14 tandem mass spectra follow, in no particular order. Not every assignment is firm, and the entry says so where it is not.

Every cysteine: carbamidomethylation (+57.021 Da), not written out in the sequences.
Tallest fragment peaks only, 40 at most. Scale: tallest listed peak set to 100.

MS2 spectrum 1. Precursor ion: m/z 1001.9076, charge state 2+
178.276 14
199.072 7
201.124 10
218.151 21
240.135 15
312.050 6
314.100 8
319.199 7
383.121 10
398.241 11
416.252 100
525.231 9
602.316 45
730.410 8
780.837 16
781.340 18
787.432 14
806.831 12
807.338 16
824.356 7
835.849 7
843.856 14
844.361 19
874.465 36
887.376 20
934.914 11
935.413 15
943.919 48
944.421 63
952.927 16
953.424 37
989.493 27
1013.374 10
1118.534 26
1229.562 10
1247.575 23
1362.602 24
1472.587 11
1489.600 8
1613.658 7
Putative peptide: LSGSS(ph)EDEEDSGKGEPTAK, medium; LSGS(ph)SEDEEDSGKGEPTAK, very low
Positional isomers that this scan does not fully resolve.
Ions assigned (first sequence):
178.276 14 n/a
199.072 7 n/a
201.124 10 b2
218.151 21 y2
240.135 15 b3-18
312.050 6 n/a
314.100 8 n/a
319.199 7 y3
383.121 10 n/a
398.241 11 y4-18
416.252 100 y4
525.231 9 n/a
602.316 45 y6
730.410 8 y7
780.837 16 y15-98^2+
781.340 18 y15-98^2+ isotope
787.432 14 y8
806.831 12 n/a
807.338 16 n/a
824.356 7 y16-98^2+
835.849 7 n/a
843.856 14 n/a
844.361 19 n/a
874.465 36 y9
887.376 20 n/a
934.914 11 n/a
935.413 15 n/a
943.919 48 n/a
944.421 63 n/a
952.927 16 parent-98^2+
953.424 37 n/a
989.493 27 y10
1013.374 10 n/a
1118.534 26 y11
1229.562 10 y12-18
1247.575 23 y12
1362.602 24 y13
1472.587 11 n/a
1489.600 8 b15-98
1613.658 7 n/a

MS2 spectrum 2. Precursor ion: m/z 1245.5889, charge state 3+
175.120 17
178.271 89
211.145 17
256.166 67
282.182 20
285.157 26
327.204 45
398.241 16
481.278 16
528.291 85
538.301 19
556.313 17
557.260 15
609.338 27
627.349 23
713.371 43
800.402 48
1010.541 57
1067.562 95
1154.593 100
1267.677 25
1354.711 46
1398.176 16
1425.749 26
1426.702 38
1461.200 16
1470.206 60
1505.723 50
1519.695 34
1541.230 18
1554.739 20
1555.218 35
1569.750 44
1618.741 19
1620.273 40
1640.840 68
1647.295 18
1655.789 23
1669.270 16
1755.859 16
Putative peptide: AALAATGAASGGGGGGGGAGS(ph)RSSIDSQASLSGPLSGGAPGAGAR, very low; AALAATGAASGGGGGGGGAGSRS(ph)SIDSQASLSGPLSGGAPGAGAR, very low; AALAATGAASGGGGGGGGAGSRSS(ph)IDSQASLSGPLSGGAPGAGAR, very low
Positional isomers that this scan does not fully resolve.
Ions assigned (first sequence):
175.120 17 y1
178.271 89 n/a
211.145 17 int PL
256.166 67 b3
282.182 20 n/a
285.157 26 n/a
327.204 45 b4
398.241 16 b5
481.278 16 b6-18
528.291 85 y6
538.301 19 b7-18
556.313 17 b7
557.260 15 n/a
609.338 27 b8-18
627.349 23 b8
713.371 43 y9
800.402 48 y10
1010.541 57 y12
1067.562 95 y13
1154.593 100 y14
1267.677 25 y15
1354.711 46 y16
1398.176 16 y34-98^2+
1425.749 26 y17
1426.702 38 y35-98^2+
1461.200 16 n/a
1470.206 60 y36-98^2+
1505.723 50 y37-98^2+
1519.695 34 n/a
1541.230 18 y38-98^2+
1554.739 20 n/a
1555.218 35 n/a
1569.750 44 y39-98^2+
1618.741 19 y39^2+
1620.273 40 y40-98^2+
1640.840 68 y19
1647.295 18 n/a
1655.789 23 y41-98^2+
1669.270 16 y40^2+
1755.859 16 y20

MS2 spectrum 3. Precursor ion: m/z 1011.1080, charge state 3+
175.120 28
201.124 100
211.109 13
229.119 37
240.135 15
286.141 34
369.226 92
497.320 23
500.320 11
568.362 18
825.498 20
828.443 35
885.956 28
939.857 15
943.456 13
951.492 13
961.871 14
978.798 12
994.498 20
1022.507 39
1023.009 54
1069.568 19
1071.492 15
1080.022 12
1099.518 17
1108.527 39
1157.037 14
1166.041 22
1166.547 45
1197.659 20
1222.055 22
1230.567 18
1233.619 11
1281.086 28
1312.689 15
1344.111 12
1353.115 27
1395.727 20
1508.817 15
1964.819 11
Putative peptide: DLGSTEDGDGTDDFLT(ph)DKEDEKAKPPR, high
Ions assigned:
175.120 28 y1
201.124 100 a2
211.109 13 b2-18
229.119 37 b2
240.135 15 n/a
286.141 34 b3
369.226 92 y3
497.320 23 y4
500.320 11 n/a
568.362 18 y5
825.498 20 y7
828.443 35 y14-98^2+
885.956 28 y15-98^2+
939.857 15 n/a
943.456 13 n/a
951.492 13 n/a
961.871 14 n/a
978.798 12 n/a
994.498 20 n/a
1022.507 39 y18-98^2+
1023.009 54 y18-98^2+ isotope
1069.568 19 y9
1071.492 15 y18^2+
1080.022 12 y19-98^2+
1099.518 17 n/a
1108.527 39 y20-98^2+
1157.037 14 n/a
1166.041 22 y21-98^2+
1166.547 45 y21-98^2+ isotope
1197.659 20 y10
1222.055 22 n/a
1230.567 18 y22-98^2+
1233.619 11 n/a
1281.086 28 y23-98^2+
1312.689 15 y11
1344.111 12 n/a
1353.115 27 y25-98^2+
1395.727 20 y12-98
1508.817 15 y13-98
1964.819 11 n/a

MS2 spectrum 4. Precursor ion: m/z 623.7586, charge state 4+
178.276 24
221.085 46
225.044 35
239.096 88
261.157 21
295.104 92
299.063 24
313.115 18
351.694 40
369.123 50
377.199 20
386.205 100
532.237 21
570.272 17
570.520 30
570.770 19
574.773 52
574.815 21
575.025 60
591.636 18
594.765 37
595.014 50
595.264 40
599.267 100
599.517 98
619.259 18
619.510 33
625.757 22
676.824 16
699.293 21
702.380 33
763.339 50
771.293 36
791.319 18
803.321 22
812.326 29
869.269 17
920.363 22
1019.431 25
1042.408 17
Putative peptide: no reliable match

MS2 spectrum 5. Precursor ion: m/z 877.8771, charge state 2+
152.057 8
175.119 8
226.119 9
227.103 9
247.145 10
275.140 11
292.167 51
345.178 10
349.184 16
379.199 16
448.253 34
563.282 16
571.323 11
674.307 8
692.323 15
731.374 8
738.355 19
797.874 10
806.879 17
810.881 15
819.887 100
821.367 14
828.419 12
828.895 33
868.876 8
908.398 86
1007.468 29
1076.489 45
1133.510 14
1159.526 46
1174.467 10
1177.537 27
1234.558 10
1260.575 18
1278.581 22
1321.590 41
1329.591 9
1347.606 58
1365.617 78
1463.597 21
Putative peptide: YKSTTS(ph)VSEEDVSSR, high
Ions assigned:
152.057 8 n/a
175.119 8 y1
226.119 9 n/a
227.103 9 n/a
247.145 10 n/a
275.140 11 b2-17
292.167 51 b2
345.178 10 n/a
349.184 16 y3
379.199 16 b3
448.253 34 y4
563.282 16 y5
571.323 11 n/a
674.307 8 y6-18
692.323 15 y6
731.374 8 n/a
738.355 19 n/a
797.874 10 n/a
806.879 17 n/a
810.881 15 n/a
819.887 100 n/a
821.367 14 y7
828.419 12 n/a
828.895 33 parent-98^2+
868.876 8 parent-18^2+
908.398 86 y8
1007.468 29 y9
1076.489 45 y10-98
1133.510 14 n/a
1159.526 46 n/a
1174.467 10 y10
1177.537 27 y11-98
1234.558 10 n/a
1260.575 18 n/a
1278.581 22 y12-98
1321.590 41 n/a
1329.591 9 n/a
1347.606 58 n/a
1365.617 78 y13-98
1463.597 21 y13

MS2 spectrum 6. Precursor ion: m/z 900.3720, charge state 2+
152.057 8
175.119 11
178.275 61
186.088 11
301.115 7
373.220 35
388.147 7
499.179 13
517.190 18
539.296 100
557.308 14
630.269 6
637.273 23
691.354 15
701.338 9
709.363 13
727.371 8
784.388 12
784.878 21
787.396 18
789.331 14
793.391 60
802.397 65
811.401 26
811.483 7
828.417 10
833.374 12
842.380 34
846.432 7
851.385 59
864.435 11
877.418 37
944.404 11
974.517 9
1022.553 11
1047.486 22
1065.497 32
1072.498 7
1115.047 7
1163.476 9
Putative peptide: NADSEIKHST(ph)PS(ph)PTR, fairly high; NADSEIKHS(ph)TPS(ph)PTR, very low
Positional isomers that this scan does not fully resolve.
Ions assigned (first sequence):
152.057 8 n/a
175.119 11 y1
178.275 61 n/a
186.088 11 b2
301.115 7 b3
373.220 35 y3
388.147 7 b4
499.179 13 b5-18
517.190 18 b5
539.296 100 y5-98
557.308 14 n/a
630.269 6 b6
637.273 23 y5
691.354 15 n/a
701.338 9 n/a
709.363 13 n/a
727.371 8 n/a
784.388 12 n/a
784.878 21 n/a
787.396 18 n/a
789.331 14 n/a
793.391 60 n/a
802.397 65 n/a
811.401 26 n/a
811.483 7 n/a
828.417 10 n/a
833.374 12 n/a
842.380 34 n/a
846.432 7 n/a
851.385 59 parent-98^2+
864.435 11 n/a
877.418 37 b8-18
944.404 11 y8-98
974.517 9 n/a
1022.553 11 n/a
1047.486 22 n/a
1065.497 32 b10-98
1072.498 7 y9-98
1115.047 7 n/a
1163.476 9 b10

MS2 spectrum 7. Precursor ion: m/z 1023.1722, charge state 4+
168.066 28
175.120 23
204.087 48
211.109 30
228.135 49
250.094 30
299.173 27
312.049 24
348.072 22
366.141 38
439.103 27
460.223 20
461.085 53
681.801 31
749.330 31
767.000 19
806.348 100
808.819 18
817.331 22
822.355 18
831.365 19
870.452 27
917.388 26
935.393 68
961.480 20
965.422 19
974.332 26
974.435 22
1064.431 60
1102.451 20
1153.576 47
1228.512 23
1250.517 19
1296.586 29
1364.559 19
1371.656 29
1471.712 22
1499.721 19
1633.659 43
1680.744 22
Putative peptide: not identified

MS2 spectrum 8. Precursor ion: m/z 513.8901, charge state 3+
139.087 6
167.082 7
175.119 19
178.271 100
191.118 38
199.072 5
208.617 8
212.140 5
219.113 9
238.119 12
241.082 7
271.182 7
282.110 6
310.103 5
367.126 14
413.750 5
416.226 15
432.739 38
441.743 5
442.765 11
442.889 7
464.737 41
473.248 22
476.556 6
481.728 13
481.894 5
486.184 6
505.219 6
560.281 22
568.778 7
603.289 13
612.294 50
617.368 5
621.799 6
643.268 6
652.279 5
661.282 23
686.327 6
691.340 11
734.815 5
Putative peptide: AFSSRS(ph)YTSGPGSR, very low; AFSSRSYT(ph)SGPGSR, very low; AFSS(ph)RSYTSGPGSR, very low
Positional isomers that this scan does not fully resolve.
Ions assigned (first sequence):
139.087 6 n/a
167.082 7 n/a
175.119 19 y1
178.271 100 n/a
191.118 38 a2
199.072 5 n/a
208.617 8 y4^2+
212.140 5 n/a
219.113 9 b2
238.119 12 n/a
241.082 7 n/a
271.182 7 n/a
282.110 6 n/a
310.103 5 n/a
367.126 14 n/a
413.750 5 n/a
416.226 15 y4
432.739 38 n/a
441.743 5 n/a
442.765 11 n/a
442.889 7 n/a
464.737 41 n/a
473.248 22 y5
476.556 6 n/a
481.728 13 n/a
481.894 5 n/a
486.184 6 n/a
505.219 6 n/a
560.281 22 y6
568.778 7 y11-98^2+
603.289 13 n/a
612.294 50 y12-98^2+
617.368 5 n/a
621.799 6 n/a
643.268 6 n/a
652.279 5 y12-18^2+
661.282 23 y12^2+
686.327 6 n/a
691.340 11 n/a
734.815 5 y13^2+

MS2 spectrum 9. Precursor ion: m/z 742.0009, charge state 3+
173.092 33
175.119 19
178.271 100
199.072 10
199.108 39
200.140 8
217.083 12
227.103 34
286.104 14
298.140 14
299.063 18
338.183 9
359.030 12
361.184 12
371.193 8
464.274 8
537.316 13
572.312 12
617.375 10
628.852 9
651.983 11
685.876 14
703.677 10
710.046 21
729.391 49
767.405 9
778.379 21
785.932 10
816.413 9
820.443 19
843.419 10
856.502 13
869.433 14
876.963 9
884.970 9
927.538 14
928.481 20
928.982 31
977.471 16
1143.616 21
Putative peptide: TASES(ph)ISNLSEAGS(ph)IKKGER, fairly high; TAS(ph)ESISNLSEAGS(ph)IKKGER, very low
Positional isomers that this scan does not fully resolve.
Ions assigned (first sequence):
173.092 33 b2
175.119 19 y1
178.271 100 n/a
199.072 10 n/a
199.108 39 n/a
200.140 8 n/a
217.083 12 n/a
227.103 34 n/a
286.104 14 n/a
298.140 14 n/a
299.063 18 n/a
338.183 9 n/a
359.030 12 n/a
361.184 12 y3
371.193 8 n/a
464.274 8 y9-98^2+
537.316 13 n/a
572.312 12 y11-98^2+
617.375 10 y5
628.852 9 y12-98^2+
651.983 11 n/a
685.876 14 y13-98^2+
703.677 10 n/a
710.046 21 n/a
729.391 49 y14-98^2+
767.405 9 n/a
778.379 21 y14^2+
785.932 10 y15-98^2+
816.413 9 n/a
820.443 19 n/a
843.419 10 n/a
856.502 13 y8-98
869.433 14 y16-98^2+
876.963 9 n/a
884.970 9 n/a
927.538 14 y9-98
928.481 20 n/a
928.982 31 n/a
977.471 16 y18-98^2+
1143.616 21 y11-98

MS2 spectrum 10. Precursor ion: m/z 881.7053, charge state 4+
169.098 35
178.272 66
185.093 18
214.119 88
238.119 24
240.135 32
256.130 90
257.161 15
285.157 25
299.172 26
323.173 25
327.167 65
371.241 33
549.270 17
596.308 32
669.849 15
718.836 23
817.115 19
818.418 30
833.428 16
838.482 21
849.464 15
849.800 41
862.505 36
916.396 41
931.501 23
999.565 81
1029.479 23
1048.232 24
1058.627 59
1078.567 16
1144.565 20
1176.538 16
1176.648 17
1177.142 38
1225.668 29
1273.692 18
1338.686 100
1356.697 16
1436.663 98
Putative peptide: unassigned

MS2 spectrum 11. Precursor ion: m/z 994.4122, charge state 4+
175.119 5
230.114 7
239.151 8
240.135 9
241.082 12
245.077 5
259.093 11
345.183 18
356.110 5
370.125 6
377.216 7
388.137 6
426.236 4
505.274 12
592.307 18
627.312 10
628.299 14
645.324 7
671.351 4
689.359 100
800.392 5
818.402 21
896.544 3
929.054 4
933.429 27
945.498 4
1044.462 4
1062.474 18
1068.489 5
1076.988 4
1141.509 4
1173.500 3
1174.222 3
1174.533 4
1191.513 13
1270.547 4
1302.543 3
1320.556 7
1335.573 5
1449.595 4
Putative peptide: no confident match

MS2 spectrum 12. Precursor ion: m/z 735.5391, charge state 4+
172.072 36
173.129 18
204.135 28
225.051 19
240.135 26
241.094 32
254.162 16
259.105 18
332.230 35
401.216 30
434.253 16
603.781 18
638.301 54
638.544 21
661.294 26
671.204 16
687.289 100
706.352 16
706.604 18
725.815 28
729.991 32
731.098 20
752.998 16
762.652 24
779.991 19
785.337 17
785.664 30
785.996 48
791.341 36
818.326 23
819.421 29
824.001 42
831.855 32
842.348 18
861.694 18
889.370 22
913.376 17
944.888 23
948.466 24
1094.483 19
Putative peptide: NGSLDS(ph)PGKQDT(ph)EEDEEEDEKDKGK, fairly high
Ions assigned:
172.072 36 b2
173.129 18 n/a
204.135 28 y2
225.051 19 n/a
240.135 26 n/a
241.094 32 b3-18
254.162 16 n/a
259.105 18 b3
332.230 35 y3
401.216 30 n/a
434.253 16 n/a
603.781 18 y10^2+
638.301 54 n/a
638.544 21 n/a
661.294 26 y11^2+
671.204 16 n/a
687.289 100 n/a
706.352 16 n/a
706.604 18 n/a
725.815 28 y12^2+
729.991 32 n/a
731.098 20 n/a
752.998 16 n/a
762.652 24 y19^3+
779.991 19 n/a
785.337 17 n/a
785.664 30 n/a
785.996 48 n/a
791.341 36 n/a
818.326 23 n/a
819.421 29 y7
824.001 42 n/a
831.855 32 y14-98^2+
842.348 18 n/a
861.694 18 n/a
889.370 22 y15-98^2+
913.376 17 n/a
944.888 23 n/a
948.466 24 y8
1094.483 19 y19-98^2+

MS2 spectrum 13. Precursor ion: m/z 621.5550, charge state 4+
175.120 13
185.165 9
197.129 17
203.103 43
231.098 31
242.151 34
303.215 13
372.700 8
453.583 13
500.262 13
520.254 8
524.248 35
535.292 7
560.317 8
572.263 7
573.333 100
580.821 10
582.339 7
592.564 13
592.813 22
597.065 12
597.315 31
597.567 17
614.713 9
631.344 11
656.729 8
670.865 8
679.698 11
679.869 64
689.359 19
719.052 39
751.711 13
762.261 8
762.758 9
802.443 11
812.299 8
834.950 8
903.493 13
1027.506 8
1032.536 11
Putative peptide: TETQEKNT(ph)LPTKETIEQEKR, fairly high; TET(ph)QEKNTLPTKETIEQEKR, very low
Positional isomers that this scan does not fully resolve.
Ions assigned (first sequence):
175.120 13 y1
185.165 9 n/a
197.129 17 n/a
203.103 43 a2
231.098 31 b2
242.151 34 n/a
303.215 13 y2
372.700 8 n/a
453.583 13 y11^3+
500.262 13 n/a
520.254 8 n/a
524.248 35 n/a
535.292 7 n/a
560.317 8 y4
572.263 7 n/a
573.333 100 n/a
580.821 10 y9^2+
582.339 7 n/a
592.564 13 n/a
592.813 22 n/a
597.065 12 parent-98^4+
597.315 31 parent-98^4+ isotope
597.567 17 parent-98^4+ 2nd isotope
614.713 9 n/a
631.344 11 y10^2+
656.729 8 n/a
670.865 8 y11-18^2+
679.698 11 n/a
679.869 64 y11^2+
689.359 19 y5
719.052 39 n/a
751.711 13 y18^3+
762.261 8 n/a
762.758 9 n/a
802.443 11 y6
812.299 8 n/a
834.950 8 y14-98^2+
903.493 13 y7
1027.506 8 b9-98
1032.536 11 y8

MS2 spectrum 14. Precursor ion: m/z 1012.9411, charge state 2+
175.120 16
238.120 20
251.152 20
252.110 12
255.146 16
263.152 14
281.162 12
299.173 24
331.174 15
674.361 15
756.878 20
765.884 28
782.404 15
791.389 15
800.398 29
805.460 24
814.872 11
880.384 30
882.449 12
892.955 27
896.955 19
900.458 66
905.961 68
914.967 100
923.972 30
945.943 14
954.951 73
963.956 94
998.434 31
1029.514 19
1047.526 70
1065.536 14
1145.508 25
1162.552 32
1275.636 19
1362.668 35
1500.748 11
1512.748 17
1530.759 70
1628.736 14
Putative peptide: KTS(ph)PASLDFPESQKSS(ph)R, medium; KTS(ph)PASLDFPESQKS(ph)SR, very low; KTS(ph)PASLDFPES(ph)QKSSR, very low
Positional isomers that this scan does not fully resolve.
Ions assigned (first sequence):
175.120 16 y1
238.120 20 n/a
251.152 20 n/a
252.110 12 n/a
255.146 16 n/a
263.152 14 n/a
281.162 12 n/a
299.173 24 b3-98
331.174 15 y3-98
674.361 15 y6-98
756.878 20 n/a
765.884 28 y14-98^2+
782.404 15 b8-98
791.389 15 n/a
800.398 29 n/a
805.460 24 n/a
814.872 11 y14^2+
880.384 30 b8
882.449 12 n/a
892.955 27 n/a
896.955 19 n/a
900.458 66 y8-98
905.961 68 n/a
914.967 100 n/a
923.972 30 n/a
945.943 14 n/a
954.951 73 n/a
963.956 94 parent-98^2+
998.434 31 y8
1029.514 19 n/a
1047.526 70 y9-98
1065.536 14 n/a
1145.508 25 y9
1162.552 32 y10-98
1275.636 19 y11-98
1362.668 35 y12-98
1500.748 11 n/a
1512.748 17 n/a
1530.759 70 y14-98
1628.736 14 y14

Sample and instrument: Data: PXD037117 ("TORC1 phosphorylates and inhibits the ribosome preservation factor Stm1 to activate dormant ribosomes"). The study covers Saccharomyces cerevisiae and Homo sapiens. Data were collected on Orbitrap Fusion Lumos.